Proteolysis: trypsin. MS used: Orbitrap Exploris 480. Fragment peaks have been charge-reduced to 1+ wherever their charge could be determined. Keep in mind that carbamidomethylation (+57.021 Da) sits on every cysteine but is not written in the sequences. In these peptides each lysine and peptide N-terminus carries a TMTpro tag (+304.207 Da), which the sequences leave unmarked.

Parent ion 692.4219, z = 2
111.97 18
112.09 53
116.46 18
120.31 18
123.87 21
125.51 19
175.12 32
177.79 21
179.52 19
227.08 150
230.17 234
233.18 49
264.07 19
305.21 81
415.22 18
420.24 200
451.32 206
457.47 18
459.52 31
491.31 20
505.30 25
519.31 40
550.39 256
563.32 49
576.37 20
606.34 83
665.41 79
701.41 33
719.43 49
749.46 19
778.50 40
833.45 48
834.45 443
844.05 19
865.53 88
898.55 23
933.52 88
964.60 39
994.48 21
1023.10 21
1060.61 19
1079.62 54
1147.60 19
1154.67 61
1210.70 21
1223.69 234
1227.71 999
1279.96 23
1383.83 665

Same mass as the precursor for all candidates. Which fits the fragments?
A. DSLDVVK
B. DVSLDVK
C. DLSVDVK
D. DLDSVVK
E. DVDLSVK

DVSLDVK, candidate B. Tally of matched b and y ions: 6 for A, 12 for B, 8 for C, 6 for D and 8 for E.

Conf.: 0.99
Annotated peaks:
m/z 451.32: y(1)
m/z 550.39: y(2)
m/z 665.41: y(3)
m/z 778.50: y(4)
m/z 865.53: y(5)
m/z 964.60: y(6)
m/z 420.24: b(1)
m/z 519.31: b(2)
m/z 606.34: b(3)
m/z 719.43: b(4)
m/z 834.45: b(5)
m/z 933.52: b(6)
m/z 701.41: b(4)-H2O
m/z 491.31: a(2)
m/z 1383.83: prec
m/z 305.21: cleaved tag